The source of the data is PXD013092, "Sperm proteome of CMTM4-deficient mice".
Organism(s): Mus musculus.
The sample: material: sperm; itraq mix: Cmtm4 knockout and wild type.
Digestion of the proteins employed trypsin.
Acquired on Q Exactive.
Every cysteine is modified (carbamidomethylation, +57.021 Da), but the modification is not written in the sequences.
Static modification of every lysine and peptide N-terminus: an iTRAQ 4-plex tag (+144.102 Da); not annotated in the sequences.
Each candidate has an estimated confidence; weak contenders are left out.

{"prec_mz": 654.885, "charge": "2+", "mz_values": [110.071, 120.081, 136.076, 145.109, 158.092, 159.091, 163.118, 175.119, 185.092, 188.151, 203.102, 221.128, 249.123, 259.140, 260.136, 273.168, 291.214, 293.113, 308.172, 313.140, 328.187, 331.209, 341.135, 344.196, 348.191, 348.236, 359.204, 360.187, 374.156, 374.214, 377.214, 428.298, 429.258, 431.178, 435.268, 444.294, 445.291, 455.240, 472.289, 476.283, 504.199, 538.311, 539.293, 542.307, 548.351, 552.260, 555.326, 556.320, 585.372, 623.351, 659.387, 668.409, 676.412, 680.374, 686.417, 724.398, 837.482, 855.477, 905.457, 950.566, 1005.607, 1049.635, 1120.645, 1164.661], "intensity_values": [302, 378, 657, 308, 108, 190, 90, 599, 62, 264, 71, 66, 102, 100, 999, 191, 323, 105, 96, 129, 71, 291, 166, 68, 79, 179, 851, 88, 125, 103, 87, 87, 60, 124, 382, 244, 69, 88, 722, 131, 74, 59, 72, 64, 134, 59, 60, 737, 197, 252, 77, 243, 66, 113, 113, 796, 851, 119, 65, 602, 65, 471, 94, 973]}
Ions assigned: 175.119 is y1 +R | 377.214 is y3 +TT | 476.283 is y4 +V | 623.351 is y5 +F | 724.398 is y6 +T | 837.482 is y7 +L | 950.566 is y8 +L | 1049.635 is y9 +V | 260.136 is b1 +D | 359.204 is b2 +V | 472.289 is b3 +L | 585.372 is b4 +L | 686.417 is b5 +T | 158.092 is y1-NH3 | 259.140 is y2-NH3 | 360.187 is y3-NH3 | 668.409 is b5-H2O | 331.209 is a2 | 444.294 is a3 | 185.092 is int TT-H2O | 203.102 is int TT | 221.128 is int TF-CO | 249.123 is int TF | 348.191 is int TFV | 120.081 is imm. F | 145.109 is intact tag
Leading candidate: DVLLTFVTTR, 0.99
Monoisotopic mass: 1307.7571 Da | Explained intensity: 57% | Bonds covered: 8 of 9 | Taxon: Mus musculus | Neutral mass: 1307.755 Da | Order not fixed by the main ion series: none